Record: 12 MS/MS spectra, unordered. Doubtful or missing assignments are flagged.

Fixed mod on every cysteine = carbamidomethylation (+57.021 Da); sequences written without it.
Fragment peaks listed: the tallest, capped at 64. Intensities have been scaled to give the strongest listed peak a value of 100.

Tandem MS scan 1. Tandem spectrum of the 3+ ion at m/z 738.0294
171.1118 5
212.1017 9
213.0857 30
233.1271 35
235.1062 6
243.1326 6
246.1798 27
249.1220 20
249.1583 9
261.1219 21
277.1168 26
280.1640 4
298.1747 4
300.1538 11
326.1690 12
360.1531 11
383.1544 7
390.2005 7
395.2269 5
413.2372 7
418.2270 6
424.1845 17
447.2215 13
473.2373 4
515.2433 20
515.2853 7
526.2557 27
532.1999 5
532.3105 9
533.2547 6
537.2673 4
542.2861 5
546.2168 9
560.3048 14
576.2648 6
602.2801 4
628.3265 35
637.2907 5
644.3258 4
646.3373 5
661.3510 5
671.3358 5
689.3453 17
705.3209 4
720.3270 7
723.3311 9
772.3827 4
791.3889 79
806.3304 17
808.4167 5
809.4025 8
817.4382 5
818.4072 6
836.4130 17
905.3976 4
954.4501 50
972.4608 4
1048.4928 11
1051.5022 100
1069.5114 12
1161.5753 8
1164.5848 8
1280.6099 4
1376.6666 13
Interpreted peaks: 246.1798 y2+ +VK, 418.2270 y4+ +GD, 533.2547 y5+ +D, 646.3373 y6+ +I, 809.4025 y7+ +Y, 972.4608 y8+ +Y, 1069.5114 y9+ +P, 1376.6666 y12+ +PN[Ammonia-loss]L, 277.1168 b2+ +FE, 390.2005 b3+ +L, 447.2215 b4+ +G, 560.3048 b5+ +L, 689.3453 b6+ +E, 836.4130 b7+ +F, 515.2433 y5-H2O+, 628.3265 y6-H2O+, 791.3889 y7-H2O+, 954.4501 y8-H2O+, 1051.5022 y9-H2O+, 526.2557 y9-H2O++, 1164.5848 y10-H2O+, 671.3358 b6-H2O+, 818.4072 b7-H2O+, 249.1220 a2+, 532.3105 a5+, 661.3510 a6+, 808.4167 a7+, 171.1118 internal-LG, 233.1271 internal-PY-CO, 243.1326 internal-EL, 261.1219 internal-PY, 300.1538 internal-ELG, 413.2372 internal-ELGL, 424.1845 internal-PYY, 537.2673 internal-LPYY
Likeliest peptide: FELGLEFPN[Ammonia-loss]LPYYIDGDVK (likely)
Neutral mass: 2211.066 Da

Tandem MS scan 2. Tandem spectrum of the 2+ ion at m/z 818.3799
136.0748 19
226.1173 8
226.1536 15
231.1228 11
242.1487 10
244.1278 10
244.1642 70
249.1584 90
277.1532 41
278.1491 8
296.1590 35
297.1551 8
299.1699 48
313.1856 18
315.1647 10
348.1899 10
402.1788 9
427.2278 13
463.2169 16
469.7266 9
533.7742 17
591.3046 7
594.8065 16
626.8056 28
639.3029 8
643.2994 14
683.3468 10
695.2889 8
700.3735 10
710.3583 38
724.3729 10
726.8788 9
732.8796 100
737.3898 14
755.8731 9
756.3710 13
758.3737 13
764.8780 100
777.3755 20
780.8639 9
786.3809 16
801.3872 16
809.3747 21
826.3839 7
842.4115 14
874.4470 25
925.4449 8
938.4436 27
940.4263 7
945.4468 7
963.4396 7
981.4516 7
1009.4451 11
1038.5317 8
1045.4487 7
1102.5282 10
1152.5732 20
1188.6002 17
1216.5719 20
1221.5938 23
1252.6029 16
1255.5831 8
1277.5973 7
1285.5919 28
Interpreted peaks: 1045.4487 y9+, 277.1532 b2+ +YI, 348.1899 b3+ +A, 463.2169 b4+ +D, 591.3046 b5+ +K, 842.4115 b7+ +HN, 1102.5282 b9+ +M[Oxidation]L, 1216.5719 b11+ +GG, 242.1487 y2-H2O+, 402.1788 y3-H2O+, 981.4516 y9-CH4SO+, 710.3583 b6-H2O+, 925.4449 b8-CH4SO+, 1038.5317 b9-CH4SO+, 1152.5732 b11-CH4SO+, 249.1584 a2+, 786.3809 prec-CH4SO++, 809.3747 prec-H2O++, 315.1647 internal-ADK, 136.0748 immonium Y
Likeliest peptide: YIADKHNM[Oxidation]LGGCP[Oxidation]K (toss-up)
Neutral mass: 1634.745 Da

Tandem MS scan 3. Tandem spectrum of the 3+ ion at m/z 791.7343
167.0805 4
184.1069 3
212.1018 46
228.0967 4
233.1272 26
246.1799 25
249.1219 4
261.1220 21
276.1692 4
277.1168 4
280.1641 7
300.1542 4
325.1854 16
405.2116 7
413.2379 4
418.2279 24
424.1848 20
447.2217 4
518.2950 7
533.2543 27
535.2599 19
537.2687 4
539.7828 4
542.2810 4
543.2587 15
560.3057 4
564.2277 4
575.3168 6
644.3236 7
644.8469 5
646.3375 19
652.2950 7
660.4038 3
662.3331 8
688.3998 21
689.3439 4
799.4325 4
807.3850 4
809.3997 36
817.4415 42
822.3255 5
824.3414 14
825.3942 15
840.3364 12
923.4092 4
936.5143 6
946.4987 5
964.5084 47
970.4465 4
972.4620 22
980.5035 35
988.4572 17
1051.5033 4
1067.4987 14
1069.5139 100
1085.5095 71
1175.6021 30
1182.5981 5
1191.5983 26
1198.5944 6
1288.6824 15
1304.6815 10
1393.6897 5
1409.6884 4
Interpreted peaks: 246.1799 y2+ +VK, 418.2279 y4+ +GD, 533.2543 y5+ +D, 646.3375 y6+ +I, 809.3997 y7+ +Y, 972.4620 y8+ +Y, 1085.5095 y9+ +P[Oxidation], 543.2587 y9++, 1198.5944 y10+ +L, 1409.6884 y12+ +PN, 276.1692 b2+ +KF, 405.2116 b3+ +E, 518.2950 b4+ +L, 575.3168 b5+ +G, 688.3998 b6+ +L, 817.4415 b7+ +E, 964.5084 b8+ +F, 1175.6021 b10+ +PN, 1288.6824 b11+ +L, 644.8469 b11++, 1067.4987 y9-H2O+, 799.4325 b7-H2O+, 946.4987 b8-H2O+, 660.4038 a6+, 936.5143 a8+, 184.1069 internal-PN-CO, 212.1018 internal-PN, 249.1219 internal-FE-CO, 277.1168 internal-FE, 300.1542 internal-ELG, 325.1854 internal-PNL, 413.2379 internal-ELGL, 447.2217 internal-FELG
Likeliest peptide: KFELGLEFPNLP[Oxidation]YYIDGDVK (toss-up)
Neutral mass: 2372.181 Da

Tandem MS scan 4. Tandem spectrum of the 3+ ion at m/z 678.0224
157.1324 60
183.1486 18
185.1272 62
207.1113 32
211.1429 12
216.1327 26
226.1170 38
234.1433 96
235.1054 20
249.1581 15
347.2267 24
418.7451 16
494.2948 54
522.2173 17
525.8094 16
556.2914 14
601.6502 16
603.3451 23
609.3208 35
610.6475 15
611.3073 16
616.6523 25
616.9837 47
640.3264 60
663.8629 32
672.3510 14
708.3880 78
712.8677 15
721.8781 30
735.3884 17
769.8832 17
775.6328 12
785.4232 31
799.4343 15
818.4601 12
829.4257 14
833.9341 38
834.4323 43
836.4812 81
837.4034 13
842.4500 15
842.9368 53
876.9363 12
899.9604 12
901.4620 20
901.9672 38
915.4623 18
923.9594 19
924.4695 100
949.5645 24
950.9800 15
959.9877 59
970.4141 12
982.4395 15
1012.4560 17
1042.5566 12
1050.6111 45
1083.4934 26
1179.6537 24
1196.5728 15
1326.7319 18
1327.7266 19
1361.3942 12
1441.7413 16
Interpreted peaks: 234.1433 y2+ +SK, 347.2267 y3+ +L, 494.2948 y4+ +F, 609.3208 y5+ +D, 708.3880 y6+ +V, 836.4812 y7+ +K, 418.7451 y7++, 949.5645 y8+ +L, 1050.6111 y9+ +T, 525.8094 y9++, 1179.6537 y10+ +E, 1326.7319 y11+ +F, 663.8629 y11++, 1441.7413 y12+ +D, 785.4232 y13++ +K, 842.9368 y14++ +S[Formyl], 924.4695 y15++ +Y, 616.6523 y15+++, 959.9877 y16++ +A, 640.3264 y16+++, 185.1272 b2+ +IA, 982.4395 b8+, 1083.4934 b9+ +T, 1196.5728 b10+ +L, 769.8832 b13++ +KVD, 899.9604 b15++ +FL, 216.1327 y2-H2O+, 712.8677 y12-NH3++, 833.9341 y14-H2O++, 834.4323 y14-NH3++, 915.4623 y15-H2O++, 950.9800 y16-H2O++, 157.1324 a2+, 672.3510 prec-NH3+++, 207.1113 internal-AY-CO, 235.1054 internal-AY, 522.2173 internal-YS[Formyl]KD, 616.9837 y15+++ isotope, 1327.7266 y11+ isotope
Likeliest peptide: IAYS[Formyl]KDFETLKVDFLSK (very likely)
Formula: C95H146N20O29; Intensity explained: 76%; Source protein: Glutathione S-transferase class-mu 26 kDa isozyme (P08515); Neutral mass: 2031.045 Da

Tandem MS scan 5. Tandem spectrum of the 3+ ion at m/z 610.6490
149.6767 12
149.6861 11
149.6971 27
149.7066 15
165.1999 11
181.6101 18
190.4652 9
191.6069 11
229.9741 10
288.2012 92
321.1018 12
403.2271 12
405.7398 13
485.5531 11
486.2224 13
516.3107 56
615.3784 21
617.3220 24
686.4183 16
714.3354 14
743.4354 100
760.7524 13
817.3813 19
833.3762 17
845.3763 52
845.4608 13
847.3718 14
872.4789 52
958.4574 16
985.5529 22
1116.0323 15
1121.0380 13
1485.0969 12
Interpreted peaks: 288.2012 y2+ +IR, 403.2271 y3+ +D, 516.3107 y4+ +L, 615.3784 y5+ +V, 686.4183 y6+ +A, 743.4354 y7+ +G, 872.4789 y8+ +E, 985.5529 y9+ +L, 486.2224 b4+, 714.3354 b6+ +IS[Formyl], 845.3763 b7+ +M, 958.4574 b8+ +L, 817.3813 a7+
Likeliest peptide: ERAEIS[Formyl]MLEGAVLDIR (very likely)
Formula: C77H132N22O27S; Intensity explained: 63%; Source protein: Glutathione S-transferase class-mu 26 kDa isozyme (P08515); Neutral mass: 1828.925 Da

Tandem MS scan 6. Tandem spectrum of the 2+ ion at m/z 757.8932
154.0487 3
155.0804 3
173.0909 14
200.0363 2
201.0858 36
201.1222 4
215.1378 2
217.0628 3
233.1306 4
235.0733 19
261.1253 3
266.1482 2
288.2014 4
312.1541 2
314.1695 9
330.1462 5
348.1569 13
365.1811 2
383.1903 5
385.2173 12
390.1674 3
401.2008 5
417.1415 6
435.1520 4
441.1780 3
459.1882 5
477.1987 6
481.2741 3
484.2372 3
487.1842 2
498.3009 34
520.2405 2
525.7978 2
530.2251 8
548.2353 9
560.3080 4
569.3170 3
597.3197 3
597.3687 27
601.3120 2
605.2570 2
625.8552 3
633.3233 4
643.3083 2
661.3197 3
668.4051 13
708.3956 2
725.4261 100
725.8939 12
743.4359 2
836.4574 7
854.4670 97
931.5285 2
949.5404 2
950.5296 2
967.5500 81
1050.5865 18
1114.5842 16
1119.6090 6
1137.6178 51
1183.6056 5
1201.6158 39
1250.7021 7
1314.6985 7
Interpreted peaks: 288.2014 y2+ +IR, 385.2173 y3+ +D[Dehydrated], 498.3009 y4+ +L, 597.3687 y5+ +V, 668.4051 y6+ +A, 725.4261 y7+ +G, 854.4670 y8+ +E, 967.5500 y9+ +L, 1114.5842 y10+ +M[Oxidation], 1201.6158 y11+ +S, 601.3120 y11++, 1314.6985 y12+ +I, 201.0858 b2+ +AE, 314.1695 b3+ +I, 401.2008 b4+ +S, 548.2353 b5+ +M[Oxidation], 661.3197 b6+ +L, 481.2741 y4-NH3+, 708.3956 y7-NH3+, 836.4574 y8-H2O+, 949.5404 y9-H2O+, 950.5296 y9-NH3+, 1050.5865 y10-CH4SO+, 1137.6178 y11-CH4SO+, 1183.6056 y11-H2O+, 569.3170 y11-CH4SO++, 1250.7021 y12-CH4SO+, 383.1903 b4-H2O+, 484.2372 b5-CH4SO+, 530.2251 b5-H2O+, 597.3197 b6-CH4SO+, 643.3083 b6-H2O+, 173.0909 a2+, 520.2405 a5+, 633.3233 a6+, 725.8939 prec-CH4SO++, 201.1222 internal-IS, 217.0628 internal-SM[Oxidation]-H2O, 233.1306 internal-M[Oxidation]L-CO, 235.0733 internal-SM[Oxidation], 261.1253 internal-M[Oxidation]L, 330.1462 internal-ISM[Oxidation]-H2O, 348.1569 internal-ISM[Oxidation], 390.1674 internal-M[Oxidation]LE, 477.1987 internal-EISM[Oxidation]
Likeliest peptide: AEISM[Oxidation]LEGAVLD[Dehydrated]IR (very likely)
Formula: C65H111N17O22S; Intensity explained: 93%; Source protein: Glutathione S-transferase class-mu 26 kDa isozyme (P08515); Neutral mass: 1513.772 Da

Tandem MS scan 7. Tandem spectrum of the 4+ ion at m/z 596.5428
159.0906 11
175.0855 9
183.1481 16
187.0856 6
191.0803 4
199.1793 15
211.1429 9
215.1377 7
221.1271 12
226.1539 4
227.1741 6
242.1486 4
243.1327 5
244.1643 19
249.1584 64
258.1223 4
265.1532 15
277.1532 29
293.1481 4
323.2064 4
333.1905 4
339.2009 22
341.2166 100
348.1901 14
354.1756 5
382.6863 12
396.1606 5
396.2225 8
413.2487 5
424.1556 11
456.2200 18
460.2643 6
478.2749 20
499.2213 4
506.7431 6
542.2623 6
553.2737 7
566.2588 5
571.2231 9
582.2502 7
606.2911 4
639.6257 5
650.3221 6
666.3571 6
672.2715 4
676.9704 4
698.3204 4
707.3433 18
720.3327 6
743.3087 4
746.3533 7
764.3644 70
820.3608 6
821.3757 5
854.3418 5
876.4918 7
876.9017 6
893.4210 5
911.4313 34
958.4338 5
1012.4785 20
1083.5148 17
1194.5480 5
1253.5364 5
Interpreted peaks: no ion series assigned
Likeliest peptide: no confident match
Neutral mass: 2382.142 Da

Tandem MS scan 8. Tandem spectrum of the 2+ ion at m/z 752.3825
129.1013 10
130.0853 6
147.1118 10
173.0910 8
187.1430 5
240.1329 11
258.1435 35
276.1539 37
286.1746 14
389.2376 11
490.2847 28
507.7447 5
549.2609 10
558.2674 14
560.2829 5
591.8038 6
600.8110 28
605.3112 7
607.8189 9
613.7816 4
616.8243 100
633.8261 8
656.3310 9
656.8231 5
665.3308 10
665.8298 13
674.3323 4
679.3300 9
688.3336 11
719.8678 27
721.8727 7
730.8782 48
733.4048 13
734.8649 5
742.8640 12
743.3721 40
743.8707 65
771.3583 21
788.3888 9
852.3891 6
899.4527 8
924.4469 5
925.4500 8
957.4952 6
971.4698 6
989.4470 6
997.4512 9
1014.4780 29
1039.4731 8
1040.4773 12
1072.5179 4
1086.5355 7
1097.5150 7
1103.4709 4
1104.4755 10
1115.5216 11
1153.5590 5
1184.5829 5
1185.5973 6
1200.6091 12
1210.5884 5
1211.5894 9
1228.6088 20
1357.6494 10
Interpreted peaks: 147.1118 y1+ +K, 276.1539 y2+ +E, 389.2376 y3+ +I, 490.2847 y4+ +T, 605.3112 y5+ +D, 733.4048 y6+ +K, 560.2829 y9++ +RDD, 616.8243 y10++ +L, 674.3323 y11++ +D, 656.3310 b5+, 771.3583 b6+ +D, 899.4527 b7+ +K, 1014.4780 b8+ +D, 507.7447 b8++, 1115.5216 b9+ +T, 558.2674 b9++, 1228.6088 b10+ +I, 1357.6494 b11+ +E, 679.3300 b11++, 130.0853 y1-NH3+, 258.1435 y2-H2O+, 607.8189 y10-H2O++, 665.3308 y11-H2O++, 665.8298 y11-NH3++, 997.4512 b8-NH3+, 1097.5150 b9-H2O+, 549.2609 b9-H2O++, 1210.5884 b10-H2O+, 1211.5894 b10-NH3+, 129.1013 a1+, 1200.6091 a10+, 743.3721 prec-H2O++, 743.8707 prec-NH3++
Likeliest peptide: [Carbamyl]-LDLRDDKDTIEK (very likely)
Formula: C62H106N18O25; Intensity explained: 66%; Neutral mass: 1502.750 Da

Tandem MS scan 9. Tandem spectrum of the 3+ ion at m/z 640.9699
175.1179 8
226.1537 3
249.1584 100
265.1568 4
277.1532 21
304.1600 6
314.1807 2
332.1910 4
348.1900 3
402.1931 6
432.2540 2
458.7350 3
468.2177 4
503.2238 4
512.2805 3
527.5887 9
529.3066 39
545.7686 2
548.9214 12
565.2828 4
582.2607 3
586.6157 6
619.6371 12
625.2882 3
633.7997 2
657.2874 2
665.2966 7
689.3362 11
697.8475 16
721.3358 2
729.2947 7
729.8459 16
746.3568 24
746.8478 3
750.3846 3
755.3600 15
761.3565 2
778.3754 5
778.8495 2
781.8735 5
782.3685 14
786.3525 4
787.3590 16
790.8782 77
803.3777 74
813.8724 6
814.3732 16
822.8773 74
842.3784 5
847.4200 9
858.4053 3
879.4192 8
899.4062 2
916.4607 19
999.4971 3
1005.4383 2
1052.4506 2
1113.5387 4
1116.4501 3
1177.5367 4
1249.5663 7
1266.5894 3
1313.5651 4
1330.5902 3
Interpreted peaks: 175.1179 y1+ +R, 304.1600 y2+ +E, 432.2540 y3+ +K, 529.3066 y4+ +P, 265.1568 y4++, 689.3362 y5+ +C, 746.3568 y6+ +G, 803.3777 y7+ +G, 402.1931 y7++, 916.4607 y8+ +L, 458.7350 y8++, 1177.5367 y10+ +NM[Oxidation], 1330.5902 y11+ +H[Oxidation], 729.8459 y12++ +K, 787.3590 y13++ +D, 822.8773 y14++ +A, 548.9214 y14+++, 879.4192 y15++ +I, 586.6157 y15+++, 277.1532 b2+ +YI, 348.1900 b3+ +A, 858.4053 b7+, 1005.4383 b8+ +M[Oxidation], 503.2238 b8++, 512.2805 y4-NH3+, 786.3525 y7-NH3+, 999.4971 y9-CH4SO+, 1113.5387 y10-CH4SO+, 1266.5894 y11-CH4SO+, 1313.5651 y11-NH3+, 657.2874 y11-NH3++, 697.8475 y12-CH4SO++, 721.3358 y12-NH3++, 755.3600 y13-CH4SO++, 778.8495 y13-NH3++, 790.8782 y14-CH4SO++, 813.8724 y14-H2O++, 847.4200 y15-CH4SO++, 249.1584 a2+, 619.6371 prec-CH4SO+++, 226.1537 internal-PK, 468.2177 internal-ADKH[Oxidation]
Likeliest peptide: YIADKH[Oxidation]NM[Oxidation]LGGCPKER (very likely)
Formula: C80H129N25O26S2; Intensity explained: 85%; Source protein: Glutathione S-transferase class-mu 26 kDa isozyme (P08515); Neutral mass: 1919.888 Da

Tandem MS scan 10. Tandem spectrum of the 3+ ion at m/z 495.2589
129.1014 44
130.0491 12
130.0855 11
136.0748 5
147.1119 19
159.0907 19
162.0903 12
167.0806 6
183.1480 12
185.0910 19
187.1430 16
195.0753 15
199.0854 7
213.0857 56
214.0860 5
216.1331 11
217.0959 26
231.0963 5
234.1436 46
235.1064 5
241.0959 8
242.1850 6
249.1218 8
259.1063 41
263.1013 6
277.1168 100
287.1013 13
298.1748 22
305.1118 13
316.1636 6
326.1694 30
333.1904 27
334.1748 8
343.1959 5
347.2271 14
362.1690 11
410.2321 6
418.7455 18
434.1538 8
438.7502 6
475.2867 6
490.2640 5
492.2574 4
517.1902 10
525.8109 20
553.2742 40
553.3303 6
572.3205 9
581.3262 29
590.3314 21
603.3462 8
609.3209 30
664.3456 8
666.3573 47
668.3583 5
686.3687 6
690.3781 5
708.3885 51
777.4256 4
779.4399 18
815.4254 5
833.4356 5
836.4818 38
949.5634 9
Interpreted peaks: 147.1119 y1+ +K, 234.1436 y2+ +S, 347.2271 y3+ +L, 609.3209 y5+ +DF, 708.3885 y6+ +V, 836.4818 y7+ +K, 418.7455 y7++, 949.5634 y8+ +L, 475.2867 y8++, 525.8109 y9++ +T, 590.3314 y10++ +E, 305.1118 b2+ +[Acetyl]-DF, 434.1538 b3+ +E, 129.1014 y1-H2O+, 130.0855 y1-NH3+, 216.1331 y2-H2O+, 690.3781 y6-H2O+, 410.2321 y7-NH3++, 581.3262 y10-H2O++, 287.1013 b2-H2O+, 517.1902 b4-H2O+, 130.0491 a1+, 277.1168 a2+, 213.0857 internal-ET-H2O, 231.0963 internal-ET, 235.1064 internal-DF-CO, 242.1850 internal-LK, 263.1013 internal-DF, 343.1959 internal-KVD, 362.1690 internal-VDF, 490.2640 internal-KVDF
Likeliest peptide: [Acetyl]-DFETLKVDFLSK (likely)
Neutral mass: 1482.755 Da

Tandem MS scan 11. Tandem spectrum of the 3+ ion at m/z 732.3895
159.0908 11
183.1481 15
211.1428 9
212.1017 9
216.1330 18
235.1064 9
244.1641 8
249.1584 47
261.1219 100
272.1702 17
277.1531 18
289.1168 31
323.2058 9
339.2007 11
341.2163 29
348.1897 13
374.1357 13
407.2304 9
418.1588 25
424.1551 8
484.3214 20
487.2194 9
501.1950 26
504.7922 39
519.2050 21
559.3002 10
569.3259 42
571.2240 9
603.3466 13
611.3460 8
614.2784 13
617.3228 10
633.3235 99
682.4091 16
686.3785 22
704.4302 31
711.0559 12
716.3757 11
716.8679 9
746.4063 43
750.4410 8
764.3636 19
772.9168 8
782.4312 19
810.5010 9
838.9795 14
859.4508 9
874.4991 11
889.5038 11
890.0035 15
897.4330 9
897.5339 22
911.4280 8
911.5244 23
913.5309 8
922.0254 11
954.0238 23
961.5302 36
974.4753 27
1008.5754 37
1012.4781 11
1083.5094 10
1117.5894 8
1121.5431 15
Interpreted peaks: 407.2304 y3+ +M[Oxidation]LK, 633.3235 y5+ +PE, 746.4063 y6+ +L, 874.4991 y7+ +K, 961.5302 y8+ +S, 611.3460 y10++ +FL, 782.4312 y13++ +KVD, 838.9795 y14++ +L, 889.5038 y15++ +T, 954.0238 y16++ +E, 289.1168 b2+ +[Delta:H(2)C(2)]-DF, 418.1588 b3+ +E, 519.2050 b4+ +T, 859.4508 b7+ +LKV, 974.4753 b8+ +D, 1121.5431 b9+ +F, 569.3259 y5-CH4SO+, 682.4091 y6-CH4SO+, 810.5010 y7-CH4SO+, 897.5339 y8-CH4SO+, 750.4410 y13-CH4SO++, 922.0254 y16-CH4SO++, 501.1950 b4-H2O+, 614.2784 b5-H2O+, 716.3757 b12-H2O++, 716.8679 b12-NH3++, 772.9168 b13-H2O++, 261.1219 a2+, 711.0559 prec-CH4SO+++, 183.1481 internal-LP-CO, 211.1428 internal-LP, 216.1330 internal-SK, 348.1897 internal-FLS, 374.1357 internal-PEM[Oxidation], 487.2194 internal-LPEM[Oxidation], 890.0035 y15++ isotope
Likeliest peptide: [Delta:H(2)C(2)]-DFETLKVDFLSKLPEM[Oxidation]LK (likely)
Neutral mass: 2194.147 Da

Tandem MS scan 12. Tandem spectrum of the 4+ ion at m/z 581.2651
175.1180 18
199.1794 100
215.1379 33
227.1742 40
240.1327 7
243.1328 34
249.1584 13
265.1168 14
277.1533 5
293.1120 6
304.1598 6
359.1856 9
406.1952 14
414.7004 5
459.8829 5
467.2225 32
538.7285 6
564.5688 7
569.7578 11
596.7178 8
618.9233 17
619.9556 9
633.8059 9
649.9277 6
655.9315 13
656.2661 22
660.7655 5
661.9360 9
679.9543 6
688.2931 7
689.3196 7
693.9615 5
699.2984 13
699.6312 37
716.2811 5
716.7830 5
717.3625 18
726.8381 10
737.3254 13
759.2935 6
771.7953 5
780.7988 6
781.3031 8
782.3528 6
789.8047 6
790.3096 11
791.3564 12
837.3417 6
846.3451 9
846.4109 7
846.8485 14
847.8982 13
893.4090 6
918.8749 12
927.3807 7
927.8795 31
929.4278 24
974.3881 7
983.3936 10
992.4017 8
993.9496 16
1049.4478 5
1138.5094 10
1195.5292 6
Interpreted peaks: 175.1180 y1+ +R, 304.1598 y2+ +E, 467.2225 y3+ +Y, 717.3625 y5+ +HL, 359.1856 y5++, 846.4109 y6+ +E, 1138.5094 y8+ +YE, 569.7578 y8++, 633.8059 y9++ +K, 927.3807 y13++, 699.2984 y15+++ +LE, 227.1742 b2+ +LL, 414.7004 y6-H2O++, 199.1794 a2+, 406.1952 internal-LEY
Likeliest peptide: LLLEYLEEKYEEHLYER + an iron(III) ion in place of three protons (+52.911 Da) (site open) (very likely)
Source protein: Glutathione S-transferase class-mu 26 kDa isozyme (P08515); Neutral mass: 2321.031 Da

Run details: In terms of species, the sample is from Mus musculus. The sample: material: neutrophils; treatment: fMLP; bait GST-Rac1-G15A; extract: GST-Rac1-G15A pull-down, high-pH reversed-phase fractions. Proteins were proteolysed with trypsin. The spectra come from Orbitrap Fusion Lumos, and fragmentation was by HCD.